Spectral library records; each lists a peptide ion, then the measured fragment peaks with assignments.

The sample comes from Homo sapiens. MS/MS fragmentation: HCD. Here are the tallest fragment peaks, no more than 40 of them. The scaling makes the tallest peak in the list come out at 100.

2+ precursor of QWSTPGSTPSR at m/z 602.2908
101.071 7 a1
110.071 14
129.102 18
130.065 20
130.086 5
136.076 10
143.081 6
147.113 7
156.077 5
157.133 6
159.091 5 imm W
161.091 5
171.076 11
175.119 14 y1
185.128 8
269.139 19
270.122 20
287.150 21 a2
297.135 16 b2-H2O
298.116 15 b2-NH3
315.142 9 b2
342.176 7 y3-NH3
351.181 26 y7++
359.203 10 y3
367.140 5
384.166 5 b3-H2O
427.209 5
440.192 4
460.252 7 y4
467.204 5
468.185 11
485.213 7 b4-H2O
547.280 5 y5
584.271 6
593.284 54 prec-H2O++
604.304 11 y6
684.335 4 y7-NH3
701.356 100 y7
802.402 12 y8
889.435 55 y9
Match confidence: 0.99

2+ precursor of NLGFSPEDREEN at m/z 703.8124
120.081 11 imm F
133.061 6 y1
155.118 8
183.114 15
200.140 100 a2
205.098 5 int(GF)
211.108 11 b2-NH3
228.135 82 b2
268.131 6 b3-NH3
285.157 48 b3
292.129 7 int(GFS)
387.201 6
404.229 8 a4
415.198 5 b4-NH3
432.225 5 b4
444.690 17 y7++
474.236 4
488.207 7 y8++
502.234 4 b5-NH3
519.258 5 b5
547.249 13 y4
651.786 4
662.278 10 y5
717.837 5
756.317 5 int(PEDREE)
791.317 5 y6
832.401 4
835.938 5
843.349 5 b8-NH3
871.343 21 y7-NH3
888.371 76 y7
890.365 6
957.401 4 y8-H2O
958.378 15 y8-NH3
975.404 72 y8
1047.441 5
1105.457 6 y9-NH3
1122.474 23 y9
1162.470 25 y10-NH3
1179.494 81 y10
Match confidence: 0.99

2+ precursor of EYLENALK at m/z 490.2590
110.072 15
120.081 7
129.103 50 y1-H2O
130.087 29 y1-NH3
136.076 49 imm Y
147.113 41 y1
153.066 6
175.119 10
185.165 6
186.088 9 int(NA)
202.087 19
215.140 13 int(LE-CO)
226.083 13 int(EN-H2O)
228.135 6
242.186 6 y2-H2O
243.134 22 int(LE)
244.093 7 int(EN)
247.108 100
260.198 28 y2
265.119 43 a2
269.125 6
275.103 11 b2-H2O
293.113 6 b2
297.120 20 int(ENA-H2O)
299.172 15 int(NAL)
315.131 28 int(ENA)
331.235 22 y3
357.179 11 int(LEN)
360.194 6
383.191 6
388.188 10 b3-H2O
400.220 8
428.204 14
428.256 8
445.278 65 y4
556.311 39 y5-H2O
557.304 19
574.321 94 y5
687.405 60 y6
702.311 15 b6-H2O
Match confidence: 0.99